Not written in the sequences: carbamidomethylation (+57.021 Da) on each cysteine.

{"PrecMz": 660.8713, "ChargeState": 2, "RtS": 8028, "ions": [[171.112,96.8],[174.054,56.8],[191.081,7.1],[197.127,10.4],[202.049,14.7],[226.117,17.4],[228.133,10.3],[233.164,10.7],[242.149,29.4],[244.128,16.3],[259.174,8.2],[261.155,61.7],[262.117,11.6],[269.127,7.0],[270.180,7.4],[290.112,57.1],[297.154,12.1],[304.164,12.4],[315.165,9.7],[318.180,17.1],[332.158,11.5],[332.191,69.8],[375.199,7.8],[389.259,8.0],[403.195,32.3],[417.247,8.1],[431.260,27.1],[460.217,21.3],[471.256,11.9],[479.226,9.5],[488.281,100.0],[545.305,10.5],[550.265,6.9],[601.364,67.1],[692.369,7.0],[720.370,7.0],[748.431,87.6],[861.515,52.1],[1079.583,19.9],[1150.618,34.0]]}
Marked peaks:
- b2, 171.112
- GVA internal, 228.133
- b3, 242.149
- y2-NH3, 244.128
- y2, 261.155
- AW(+31.99)-CO internal, 262.117
- LGV internal, 270.180
- AW(+31.99) internal, 290.112
- W(+31.99)L-CO internal, 304.164
- y3-NH3, 315.165
- FLG internal, 318.180
- W(+31.99)L internal, 332.158
- y3, 332.191
- LAW(+31.99) internal, 403.195
- FLGV internal, 417.247
- y4, 431.260
- b4, 460.217
- y5-NH3, 471.256
- W(+31.99)LF internal, 479.226
- y5, 488.281
- AW(+31.99)LF internal, 550.265
- y6, 601.364
- a6, 692.369
- b6, 720.370
- y7, 748.431
- y8, 861.515
- y9, 1079.583
- y10, 1150.618
Rank 1: GLAW(+31.99)LFLGVANK, probability 90%
Elemental formula: C63H97N15O16 | Precursor mass error: +3.2 ppm | Intensity explained: 84% | Bonds covered: 9 of 11 | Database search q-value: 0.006 | Order not shown by the fragments: G1-L2, N11-K12

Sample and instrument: Proteolytic enzyme: trypsin. Recorded on Q Exactive.